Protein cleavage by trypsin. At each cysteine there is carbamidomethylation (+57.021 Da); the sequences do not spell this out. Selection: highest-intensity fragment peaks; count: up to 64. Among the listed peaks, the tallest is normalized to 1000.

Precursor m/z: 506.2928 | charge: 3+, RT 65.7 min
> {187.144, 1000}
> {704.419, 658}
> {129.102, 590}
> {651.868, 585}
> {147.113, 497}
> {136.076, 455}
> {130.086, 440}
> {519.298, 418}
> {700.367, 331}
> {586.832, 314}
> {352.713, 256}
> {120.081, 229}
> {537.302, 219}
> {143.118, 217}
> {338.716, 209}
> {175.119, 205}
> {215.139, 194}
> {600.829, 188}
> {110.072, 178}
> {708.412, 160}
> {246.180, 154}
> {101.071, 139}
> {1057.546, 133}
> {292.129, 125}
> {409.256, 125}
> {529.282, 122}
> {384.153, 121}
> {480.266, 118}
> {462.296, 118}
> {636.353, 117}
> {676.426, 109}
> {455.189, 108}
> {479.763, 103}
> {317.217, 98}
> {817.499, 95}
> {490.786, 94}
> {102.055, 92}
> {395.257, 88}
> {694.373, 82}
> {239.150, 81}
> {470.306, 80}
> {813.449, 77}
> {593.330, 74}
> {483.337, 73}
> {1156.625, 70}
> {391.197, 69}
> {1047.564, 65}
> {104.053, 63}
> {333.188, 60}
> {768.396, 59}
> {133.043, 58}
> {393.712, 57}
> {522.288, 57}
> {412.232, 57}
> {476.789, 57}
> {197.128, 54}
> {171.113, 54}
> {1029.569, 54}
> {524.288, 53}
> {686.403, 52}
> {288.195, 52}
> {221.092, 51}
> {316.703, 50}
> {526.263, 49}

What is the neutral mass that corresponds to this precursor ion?
Using (m/z − 1.00728) × 3, the mass is 1515.857 Da.

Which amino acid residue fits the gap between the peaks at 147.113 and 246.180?
The spacing comes out at 99.067. That corresponds to valine (V), residue mass 99.068.

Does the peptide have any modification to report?
No, there is none to report.

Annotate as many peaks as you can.
147.113  y1+ +K
246.180  y2+ +V
317.217  y3+ +A
537.302  y5+ +GY
700.367  y6+ +Y
813.449  y7+ +I
1047.564  y9+ +PH
524.288  y9++
651.868  y11++ +VR
708.412  y12++ +L
215.139  b2+ +TL
470.306  b4+ +VR
704.419  b6+ +PH
352.713  b6++
817.499  b7+ +I
409.256  b7++
490.786  b8++ +Y
519.298  b9++ +G
600.829  b10++ +Y
636.353  b11++ +A
129.102  y1-H2O+
130.086  y1-NH3+
197.128  b2-H2O+
686.403  b6-H2O+
187.144  a2+
676.426  a6+
143.118  int(AV-CO)
171.113  int(AV)
221.092  int(YG)
292.129  int(GYA)
384.153  int(YGY)
391.197  int(GYAV)
455.189  int(YGYA)
110.072  imm H
136.076  imm Y

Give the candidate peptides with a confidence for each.
TLVRPHIYGYAVK
Estimated probability: 99%